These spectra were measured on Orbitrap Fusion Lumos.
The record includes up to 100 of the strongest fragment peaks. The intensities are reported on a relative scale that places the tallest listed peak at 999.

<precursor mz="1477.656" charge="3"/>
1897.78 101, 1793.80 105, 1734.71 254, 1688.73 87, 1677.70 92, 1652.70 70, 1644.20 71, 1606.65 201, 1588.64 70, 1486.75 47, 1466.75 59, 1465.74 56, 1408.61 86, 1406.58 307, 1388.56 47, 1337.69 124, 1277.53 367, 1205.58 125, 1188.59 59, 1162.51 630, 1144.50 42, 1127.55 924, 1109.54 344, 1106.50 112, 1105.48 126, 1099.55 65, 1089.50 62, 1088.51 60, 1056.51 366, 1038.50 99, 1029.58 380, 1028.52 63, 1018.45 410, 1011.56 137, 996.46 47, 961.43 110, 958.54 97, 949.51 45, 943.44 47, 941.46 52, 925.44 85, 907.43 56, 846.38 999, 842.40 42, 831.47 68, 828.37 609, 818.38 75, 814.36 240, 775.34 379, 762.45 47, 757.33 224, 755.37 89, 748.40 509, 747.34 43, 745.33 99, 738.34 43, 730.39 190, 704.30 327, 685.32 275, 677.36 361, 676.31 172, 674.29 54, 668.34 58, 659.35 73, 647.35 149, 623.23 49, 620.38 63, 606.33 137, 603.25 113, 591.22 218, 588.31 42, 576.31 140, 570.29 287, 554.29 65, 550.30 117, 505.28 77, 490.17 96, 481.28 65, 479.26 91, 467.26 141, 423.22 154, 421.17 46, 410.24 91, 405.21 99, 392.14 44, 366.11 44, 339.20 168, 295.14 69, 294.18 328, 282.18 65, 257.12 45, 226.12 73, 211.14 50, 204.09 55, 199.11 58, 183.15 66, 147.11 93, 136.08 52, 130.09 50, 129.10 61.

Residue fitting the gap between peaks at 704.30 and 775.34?
The distance between the peaks is 71.04, which fits the residue mass of alanine (A), 71.04.

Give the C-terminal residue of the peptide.
Lysine (K)

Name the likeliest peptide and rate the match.
1. TPS(+79.97)PQLAAPLAPIQQSNSSTYVSDYGAEAEDGSGFEDFEFK	95%

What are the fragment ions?
129.10 (y1-H2O), 130.09 (y1-NH3), 136.08 (imm. Y), 147.11 (y1), 183.15 (int(PL-CO)), 199.11 (b2), 211.14 (int(PL)), 226.12 (int(PQ)), 257.12 (int(QQ)), 282.18 (int(APL)), 294.18 (y2), 339.20 (int(PQL)), 366.11 (b3), 392.14 (int(FED)), 405.21 (y3-H2O), 410.24 (int(PQLA)), 421.17 (int(YGAE)), 423.22 (y3), 467.26 (int(PIQQ)), 481.28 (int(PQLAA)), 490.17 (int(PS(+79.97)PQ)), 554.29 (int(PIQQS)), 570.29 (y4), 591.22 (b5), 603.25 (int(PS(+79.97)PQL)), 606.33 (b6-H3PO4), 620.38 (int(PLAPIQ)), 668.34 (int(PIQQSN)), 674.29 (int(PS(+79.97)PQLA)), 676.31 (a6), 677.36 (b7-H3PO4), 685.32 (y5), 704.30 (b6), 747.34 (a7), 748.40 (b8-H3PO4), 757.33 (b7-H2O), 775.34 (b7), 814.36 (y6), 818.38 (a8), 828.37 (b8-H2O), 846.38 (b8), 958.54 (b10-H3PO4), 961.43 (y7), 1018.45 (y8), 1028.52 (a10), 1029.58 (b11-H3PO4), 1038.50 (b10-H2O), 1056.51 (b10), 1099.55 (a11), 1105.48 (y9), 1106.50 (y9 isotope), 1109.54 (b11-H2O), 1127.55 (b11), 1144.50 (y10-H2O), 1162.51 (y10), 1277.53 (y11), 1337.69 (b13), 1388.56 (y12-H2O), 1406.58 (y12), 1465.74 (b14), 1466.75 (b14 isotope), 1588.64 (y14-H2O), 1606.65 (y14), 1644.20 (y30-NH3++), 1652.70 (y30++), 1677.70 (y15), 1734.71 (y16), 1897.78 (y17)

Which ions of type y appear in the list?
y1, y2, y3, y4, y5, y6, y7, y8, y9, y10, y11, y12, y14, y15, y16, y17 and y30.